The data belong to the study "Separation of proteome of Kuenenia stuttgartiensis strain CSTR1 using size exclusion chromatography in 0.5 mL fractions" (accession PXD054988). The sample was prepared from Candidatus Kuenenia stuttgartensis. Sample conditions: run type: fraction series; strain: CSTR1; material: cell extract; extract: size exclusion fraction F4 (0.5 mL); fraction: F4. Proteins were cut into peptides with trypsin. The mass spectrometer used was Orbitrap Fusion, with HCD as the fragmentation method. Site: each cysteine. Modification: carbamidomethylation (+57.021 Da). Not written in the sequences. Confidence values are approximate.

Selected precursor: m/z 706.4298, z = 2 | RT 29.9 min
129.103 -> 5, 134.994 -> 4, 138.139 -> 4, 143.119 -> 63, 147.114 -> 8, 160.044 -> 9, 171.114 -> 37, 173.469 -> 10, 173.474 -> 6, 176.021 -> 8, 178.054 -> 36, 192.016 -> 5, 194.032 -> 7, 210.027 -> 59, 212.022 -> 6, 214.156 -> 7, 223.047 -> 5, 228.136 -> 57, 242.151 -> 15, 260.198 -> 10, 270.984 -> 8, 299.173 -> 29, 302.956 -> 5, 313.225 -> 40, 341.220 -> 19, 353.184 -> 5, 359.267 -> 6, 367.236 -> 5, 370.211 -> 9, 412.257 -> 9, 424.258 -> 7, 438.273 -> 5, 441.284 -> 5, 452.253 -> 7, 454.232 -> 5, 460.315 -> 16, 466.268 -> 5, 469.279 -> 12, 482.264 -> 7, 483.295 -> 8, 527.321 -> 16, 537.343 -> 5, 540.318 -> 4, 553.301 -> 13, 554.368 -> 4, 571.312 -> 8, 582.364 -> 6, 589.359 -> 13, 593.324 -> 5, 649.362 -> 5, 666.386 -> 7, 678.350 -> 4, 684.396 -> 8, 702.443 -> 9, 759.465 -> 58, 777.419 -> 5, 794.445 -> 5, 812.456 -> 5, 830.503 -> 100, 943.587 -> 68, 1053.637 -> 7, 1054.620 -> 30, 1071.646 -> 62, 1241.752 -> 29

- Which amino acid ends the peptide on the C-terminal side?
  Lysine, symbol K.

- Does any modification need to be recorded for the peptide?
  No, none to report.

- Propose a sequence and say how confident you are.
  AVGIQIAGLETVIK
Match confidence: confident

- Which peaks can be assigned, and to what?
  830.50 y8+
943.59 y9+
143.12 a2+
1071.65 y10+
759.47 y7+
228.14 b3+
313.23 a4+
171.11 b2+
1054.62 y10-NH3+
299.17 GIQ internal
1241.75 y12+
341.22 b4+
527.32 y10-H2O++
460.32 y4+
242.15 IQ internal
589.36 y5+
469.28 b5+
260.20 y2+
412.26 GIQI internal
370.21 QIAG internal
702.44 y6+
147.11 y1+
1053.64 y10-H2O+
214.16 IQ-CO internal
452.25 b5-NH3+
359.27 y3+
582.36 b6+
441.28 a5+
129.10 y1-H2O+
554.37 a6+

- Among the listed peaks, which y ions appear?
  y1, y2, y3, y4, y5, y6, y7, y8, y9, y10 and y12.

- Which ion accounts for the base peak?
  Ion y8+ is the peak at m/z 830.503: the last 8 residues (AGLETVIK), charge 1+.

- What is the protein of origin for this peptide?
  Exonuclease SbcC (KsCSTR_07100, Q1PZM2, Kuenenia stuttgartiensis), residues 108 to 121.